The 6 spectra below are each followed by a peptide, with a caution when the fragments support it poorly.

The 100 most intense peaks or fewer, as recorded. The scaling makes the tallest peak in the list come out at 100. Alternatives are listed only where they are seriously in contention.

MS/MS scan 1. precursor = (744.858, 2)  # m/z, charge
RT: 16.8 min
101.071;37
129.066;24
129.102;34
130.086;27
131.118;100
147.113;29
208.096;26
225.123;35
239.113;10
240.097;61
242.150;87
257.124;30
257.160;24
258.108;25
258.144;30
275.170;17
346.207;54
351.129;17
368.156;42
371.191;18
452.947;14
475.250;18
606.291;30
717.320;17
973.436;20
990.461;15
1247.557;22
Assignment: LQEQQQQMEAQK
Confidence: 0.99
Competing matches: nothing close
Fragment assignments:
imm Q: 101.071
y1-18: 129.102
y1-17: 130.086
y1: 147.113
b2-17: 225.123
int(QE-18): 240.097
b2: 242.150
int(QQ): 257.124
y2-18: 257.160
int(QE): 258.108
y2-17: 258.144
y2: 275.170
y3: 346.207
b3: 371.191
y4: 475.250
y5: 606.291
y6-17: 717.320
y8-17: 973.436
y8: 990.461
y10: 1247.557

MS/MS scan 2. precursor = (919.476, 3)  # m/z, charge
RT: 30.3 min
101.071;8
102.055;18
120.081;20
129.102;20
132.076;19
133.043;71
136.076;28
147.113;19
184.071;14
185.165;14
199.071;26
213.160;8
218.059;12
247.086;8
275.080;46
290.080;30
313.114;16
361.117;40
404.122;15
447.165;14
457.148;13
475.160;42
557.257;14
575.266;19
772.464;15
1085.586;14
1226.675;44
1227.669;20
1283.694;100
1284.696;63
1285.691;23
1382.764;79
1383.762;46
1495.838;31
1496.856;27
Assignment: GGC(cam)EAIVDTGTSLIVGPVEEVRELQK
Confidence: 0.90
Competing matches: nothing close
Fragment assignments:
imm Q: 101.071
imm E: 102.055
y1-18: 129.102
imm C(cam): 133.043
y1: 147.113
int(IV-28): 185.165
int(IV): 213.160
int(GC(cam)): 218.059
a3: 247.086
b3: 275.080
int(C(cam)E): 290.080
int(C(cam)EA): 361.117
b4: 404.122
a5: 447.165
b5-18: 457.148
b5: 475.160
y6: 772.464
y10: 1226.675
y10 13C: 1227.669
y11: 1283.694
y11 13C: 1284.696
y11 13C2: 1285.691
y12: 1382.764
y12 13C: 1383.762
y13: 1495.838

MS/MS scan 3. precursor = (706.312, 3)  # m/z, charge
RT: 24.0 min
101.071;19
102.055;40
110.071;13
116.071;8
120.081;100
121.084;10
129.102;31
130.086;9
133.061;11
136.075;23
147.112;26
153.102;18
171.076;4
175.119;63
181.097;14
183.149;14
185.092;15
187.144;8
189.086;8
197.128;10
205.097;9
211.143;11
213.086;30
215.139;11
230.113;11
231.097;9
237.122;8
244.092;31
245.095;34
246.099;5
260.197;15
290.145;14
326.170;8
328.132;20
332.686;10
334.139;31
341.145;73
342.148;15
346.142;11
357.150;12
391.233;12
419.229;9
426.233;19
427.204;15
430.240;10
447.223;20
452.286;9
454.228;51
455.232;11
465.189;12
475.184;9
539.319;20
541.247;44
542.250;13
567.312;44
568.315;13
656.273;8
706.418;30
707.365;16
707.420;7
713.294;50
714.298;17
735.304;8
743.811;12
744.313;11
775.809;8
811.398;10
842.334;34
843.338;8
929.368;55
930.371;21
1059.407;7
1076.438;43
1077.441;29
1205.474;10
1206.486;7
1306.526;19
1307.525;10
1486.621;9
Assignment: LPDQLPM(ox)TEFSEGDNHDR
Confidence: 0.98
Competing matches: nothing close
Fragment assignments:
imm Q: 101.071
imm E: 102.055
imm H: 110.071
imm F: 120.081
imm F 13C: 121.084
y1: 175.119
a2: 183.149
int(PD-28): 185.092
b2: 211.143
int(PD): 213.086
int(TE): 231.097
int(DQ): 244.092
int(PM(ox)): 245.095
int(PM(ox)) 13C: 246.099
y2: 290.145
b3: 326.170
int(PM(ox)T-18): 328.132
int(PDQ): 341.145
int(PDQ) 13C: 342.148
int(PM(ox)T): 346.142
y6^2+: 357.150
a4: 426.233
y3: 427.204
b4: 454.228
b4 13C: 455.232
y8^2+: 465.189
int(PM(ox)TE): 475.184
a5: 539.319
y4: 541.247
y4 13C: 542.250
b5: 567.312
b5 13C: 568.315
y5: 656.273
y6: 713.294
y6 13C: 714.298
y13-64^2+: 743.811
y13-64^2+ 13C: 744.313
y13^2+: 775.809
b7: 811.398
y7: 842.334
y7 13C: 843.338
y8: 929.368
y8 13C: 930.371
y9-17: 1059.407
y9: 1076.438
y9 13C: 1077.441
y10: 1205.474
y10 13C: 1206.486
y11: 1306.526
y11 13C: 1307.525
y13-64: 1486.621

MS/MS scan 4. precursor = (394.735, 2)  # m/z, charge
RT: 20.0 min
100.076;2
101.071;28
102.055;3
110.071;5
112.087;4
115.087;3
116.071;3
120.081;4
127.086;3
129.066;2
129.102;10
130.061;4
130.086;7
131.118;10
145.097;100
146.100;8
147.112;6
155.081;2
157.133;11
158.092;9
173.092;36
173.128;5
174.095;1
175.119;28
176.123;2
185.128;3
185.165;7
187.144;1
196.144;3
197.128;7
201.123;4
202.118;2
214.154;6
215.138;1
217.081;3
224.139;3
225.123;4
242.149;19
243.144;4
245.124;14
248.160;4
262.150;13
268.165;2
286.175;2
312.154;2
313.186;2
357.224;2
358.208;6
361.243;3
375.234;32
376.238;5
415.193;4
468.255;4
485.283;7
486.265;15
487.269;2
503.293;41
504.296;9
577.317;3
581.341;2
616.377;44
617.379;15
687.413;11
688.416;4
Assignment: TALQLSR
Confidence: 0.99
Competing matches: nothing close
Fragment assignments:
imm Q: 101.071
imm R-17: 112.087
a2: 145.097
a2 13C: 146.100
b2-18: 155.081
int(AL-28): 157.133
y1-17: 158.092
b2: 173.092
int(LS-28): 173.128
b2 13C: 174.095
y1: 175.119
y1 13C: 176.123
int(AL): 185.128
int(LS): 201.123
int(LQ-28): 214.154
int(LQ): 242.149
y4-18^2+: 243.144
y2-17: 245.124
y2: 262.150
b3-18: 268.165
b3: 286.175
int(ALQ): 313.186
y3-18: 357.224
y3-17: 358.208
y3: 375.234
y3 13C: 376.238
y4-18: 485.283
y4-17: 486.265
y4-17 13C: 487.269
y4: 503.293
y4 13C: 504.296
y5: 616.377
y5 13C: 617.379
y6: 687.413
y6 13C: 688.416

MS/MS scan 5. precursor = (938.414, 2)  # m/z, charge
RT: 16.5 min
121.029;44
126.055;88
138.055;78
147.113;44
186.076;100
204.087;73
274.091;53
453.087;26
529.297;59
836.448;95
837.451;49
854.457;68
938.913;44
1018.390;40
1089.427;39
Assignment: RTEEEEEDAPDAQSAAK
Confidence: 0.60
Competing matches: nothing close
Fragment assignments:
y1: 147.113
b8: 1018.390
b9: 1089.427

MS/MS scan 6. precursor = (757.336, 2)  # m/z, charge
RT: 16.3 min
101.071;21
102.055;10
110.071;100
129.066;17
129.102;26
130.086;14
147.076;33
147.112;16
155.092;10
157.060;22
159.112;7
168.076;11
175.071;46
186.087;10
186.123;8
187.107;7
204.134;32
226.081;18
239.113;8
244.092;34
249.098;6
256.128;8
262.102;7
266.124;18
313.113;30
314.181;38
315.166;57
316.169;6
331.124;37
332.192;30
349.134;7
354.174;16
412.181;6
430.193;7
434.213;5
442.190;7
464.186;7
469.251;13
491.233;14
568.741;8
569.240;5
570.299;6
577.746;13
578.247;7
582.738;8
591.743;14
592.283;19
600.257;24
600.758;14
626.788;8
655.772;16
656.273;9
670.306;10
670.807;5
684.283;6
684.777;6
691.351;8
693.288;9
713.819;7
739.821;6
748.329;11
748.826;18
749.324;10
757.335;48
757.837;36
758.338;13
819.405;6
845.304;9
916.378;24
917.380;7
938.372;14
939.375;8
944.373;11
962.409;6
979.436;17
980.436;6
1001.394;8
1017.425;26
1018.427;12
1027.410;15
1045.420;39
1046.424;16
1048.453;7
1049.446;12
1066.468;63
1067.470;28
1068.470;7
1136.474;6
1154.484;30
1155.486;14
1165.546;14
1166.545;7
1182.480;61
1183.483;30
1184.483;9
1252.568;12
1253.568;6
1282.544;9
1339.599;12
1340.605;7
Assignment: unidentified

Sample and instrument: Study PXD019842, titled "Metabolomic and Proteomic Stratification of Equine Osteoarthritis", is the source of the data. Taxonomy: Equus caballus. Peptides were generated by digestion with trypsin. MS instrument: Q Exactive.